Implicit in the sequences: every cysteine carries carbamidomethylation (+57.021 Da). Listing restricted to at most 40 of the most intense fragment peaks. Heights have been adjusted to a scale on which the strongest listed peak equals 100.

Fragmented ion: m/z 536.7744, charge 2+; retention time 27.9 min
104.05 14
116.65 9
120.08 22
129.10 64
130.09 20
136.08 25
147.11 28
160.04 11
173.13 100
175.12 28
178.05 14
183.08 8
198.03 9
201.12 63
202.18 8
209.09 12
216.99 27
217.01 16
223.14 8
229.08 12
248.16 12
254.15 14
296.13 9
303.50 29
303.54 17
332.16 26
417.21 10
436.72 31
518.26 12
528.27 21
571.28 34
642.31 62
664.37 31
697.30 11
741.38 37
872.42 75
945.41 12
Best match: TVMVAHQMR (near certain)
Modified residues: none | Precursor error: +2.3 ppm | Matched intensity: 50% | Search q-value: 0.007 | Order not shown by the fragments: T1-V2, H6-M8
Interpreted peaks: 104.05 immonium M; 173.13 a2; 175.12 y1; 201.12 b2; 332.16 b3; 436.72 y7 2+; 571.28 y4; 642.31 y5; 741.38 y6; 872.42 y7

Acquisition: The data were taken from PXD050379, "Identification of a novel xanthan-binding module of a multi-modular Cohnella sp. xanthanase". The specimen is from Cohnella sp. Experimental condition: strain: 56 VKM B-36720; genome: JAZDQE000000000; material: culture supernatant (secretome); extract: in-gel tryptic digest. Peptides were generated by digestion with trypsin. Mass spectrometer Q Exactive HF, fragmentation HCD.